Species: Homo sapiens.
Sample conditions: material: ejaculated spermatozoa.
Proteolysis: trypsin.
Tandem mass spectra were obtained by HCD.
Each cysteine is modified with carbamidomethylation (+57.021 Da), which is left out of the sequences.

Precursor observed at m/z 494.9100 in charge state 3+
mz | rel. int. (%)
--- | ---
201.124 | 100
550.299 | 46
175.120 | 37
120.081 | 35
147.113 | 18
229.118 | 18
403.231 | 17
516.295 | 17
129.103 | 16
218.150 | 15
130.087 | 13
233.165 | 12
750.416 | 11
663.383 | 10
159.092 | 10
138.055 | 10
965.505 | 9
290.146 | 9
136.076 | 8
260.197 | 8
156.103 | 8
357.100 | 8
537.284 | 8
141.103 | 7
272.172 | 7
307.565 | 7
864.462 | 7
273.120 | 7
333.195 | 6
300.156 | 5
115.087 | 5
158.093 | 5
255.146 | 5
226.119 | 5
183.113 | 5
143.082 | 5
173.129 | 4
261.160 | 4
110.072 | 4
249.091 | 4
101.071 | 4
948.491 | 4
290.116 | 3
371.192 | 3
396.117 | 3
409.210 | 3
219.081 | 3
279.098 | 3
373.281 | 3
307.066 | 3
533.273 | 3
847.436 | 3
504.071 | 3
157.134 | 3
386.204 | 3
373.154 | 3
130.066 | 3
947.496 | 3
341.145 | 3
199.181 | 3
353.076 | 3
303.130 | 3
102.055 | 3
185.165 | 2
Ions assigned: 175.120 -> y1 +R; 290.146 -> y2 +D; 403.231 -> y3 +I; 550.299 -> y4 +F; 663.383 -> y5 +L; 750.416 -> y6 +S; 864.462 -> y7 +N; 965.505 -> y8 +T; 229.118 -> b2 +DI; 300.156 -> b3 +A; 371.192 -> b4 +A; 158.093 -> y1-NH3; 273.120 -> y2-NH3; 386.204 -> y3-NH3; 533.273 -> y4-NH3; 847.436 -> y7-NH3; 947.496 -> y8-H2O; 201.124 -> a2; 115.087 -> internal-AA-CO; 143.082 -> internal-AA; 219.081 -> internal-AM[Oxidation]; 233.165 -> internal-LF-CO; 249.091 -> internal-M[Oxidation]T; 261.160 -> internal-LF; 290.116 -> internal-AAM[Oxidation]; 303.130 -> internal-TNS; 120.081 -> imm(F)
Potential peptides:
1. DIAAM[Oxidation]TNSLFIDR	good, 90%
Modified residues: oxidation on M5
Calculated monoisotopic mass: 1481.7184 Da
Precursor mass error: -6.9 ppm
Matched intensity: 61%
Backbone bonds with an ion: 11 of 12
Source protein: Tektin-4 (TEKT4, Q8WW24)
Protein positions: 403-415
Residues the ladder does not order: D1-I2